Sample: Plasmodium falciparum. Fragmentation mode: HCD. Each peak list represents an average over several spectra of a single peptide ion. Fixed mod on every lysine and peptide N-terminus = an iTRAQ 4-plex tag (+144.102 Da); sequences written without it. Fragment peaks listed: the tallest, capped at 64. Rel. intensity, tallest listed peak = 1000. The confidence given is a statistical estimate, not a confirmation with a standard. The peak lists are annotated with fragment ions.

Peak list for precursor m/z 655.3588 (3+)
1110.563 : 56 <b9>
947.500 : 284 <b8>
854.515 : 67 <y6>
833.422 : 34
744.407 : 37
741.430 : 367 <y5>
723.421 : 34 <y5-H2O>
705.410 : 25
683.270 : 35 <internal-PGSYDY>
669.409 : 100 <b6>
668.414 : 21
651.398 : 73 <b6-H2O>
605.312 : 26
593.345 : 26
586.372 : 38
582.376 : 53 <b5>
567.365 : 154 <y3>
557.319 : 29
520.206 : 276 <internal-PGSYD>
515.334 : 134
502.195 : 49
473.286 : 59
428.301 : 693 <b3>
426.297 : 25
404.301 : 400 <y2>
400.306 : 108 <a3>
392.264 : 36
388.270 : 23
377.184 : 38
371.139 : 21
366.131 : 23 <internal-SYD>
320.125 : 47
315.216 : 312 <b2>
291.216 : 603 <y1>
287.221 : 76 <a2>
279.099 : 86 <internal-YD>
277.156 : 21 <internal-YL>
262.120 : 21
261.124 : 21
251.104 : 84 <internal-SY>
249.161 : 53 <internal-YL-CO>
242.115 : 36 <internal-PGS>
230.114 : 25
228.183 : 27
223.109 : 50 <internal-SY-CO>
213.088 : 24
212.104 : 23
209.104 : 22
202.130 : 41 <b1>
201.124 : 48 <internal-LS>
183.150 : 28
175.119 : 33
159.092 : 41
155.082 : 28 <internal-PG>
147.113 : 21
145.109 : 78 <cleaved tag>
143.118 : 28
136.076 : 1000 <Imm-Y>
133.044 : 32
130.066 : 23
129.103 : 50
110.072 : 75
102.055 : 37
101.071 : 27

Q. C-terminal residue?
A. Lysine (K)

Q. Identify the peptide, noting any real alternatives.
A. GIIPGSYDYLSSYLK
Probability correct: 99%
Runners-up: none in contention

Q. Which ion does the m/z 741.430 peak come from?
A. The peak at m/z 741.430 is the ion y5, which here means the last 5 residues (SSYLK), charge 1+.

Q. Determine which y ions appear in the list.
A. y1, y2, y3, y5 and y6.

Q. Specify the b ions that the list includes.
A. b1, b2, b3, b5, b6, b8 and b9.